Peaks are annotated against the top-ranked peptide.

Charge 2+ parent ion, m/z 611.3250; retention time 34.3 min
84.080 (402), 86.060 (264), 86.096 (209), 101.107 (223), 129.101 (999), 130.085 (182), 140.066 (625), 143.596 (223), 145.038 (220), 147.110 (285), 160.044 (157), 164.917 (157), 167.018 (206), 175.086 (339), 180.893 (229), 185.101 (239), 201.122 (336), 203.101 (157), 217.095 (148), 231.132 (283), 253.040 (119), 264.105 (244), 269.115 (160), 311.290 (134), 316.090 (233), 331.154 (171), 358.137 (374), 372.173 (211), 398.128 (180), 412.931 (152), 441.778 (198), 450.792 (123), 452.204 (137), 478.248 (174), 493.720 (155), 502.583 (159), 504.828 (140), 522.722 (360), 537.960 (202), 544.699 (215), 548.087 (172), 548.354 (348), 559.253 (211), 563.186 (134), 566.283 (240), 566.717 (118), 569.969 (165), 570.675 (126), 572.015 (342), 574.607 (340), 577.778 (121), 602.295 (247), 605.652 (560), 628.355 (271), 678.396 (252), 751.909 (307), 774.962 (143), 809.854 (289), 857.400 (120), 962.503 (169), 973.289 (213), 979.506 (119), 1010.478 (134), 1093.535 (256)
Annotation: 478.248 [y4], 962.503 [y8], 1093.535 [y9], 129.101 [y1-18], 130.085 [y1-17], 231.132 [y2-17], 101.107 [a1], 84.080 [immonium K-17], 86.096 [immonium L/I]
Putative peptide: KMLEEIETTK 90%
Modified residues: none
Precursor mass error: +2.6 ppm
Bonds covered: 3 of 9
From protein: A-type ATP synthase subunit D (atpD, I3R1D4)
Protein positions: 154-163
Protein's organism: Haloferax mediterranei

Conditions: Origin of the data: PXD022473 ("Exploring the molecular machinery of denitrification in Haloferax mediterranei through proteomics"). The origin of the sample is Haloferax mediterranei ATCC 33500. Digestion of the proteins employed trypsin. Fragmentation used: CID.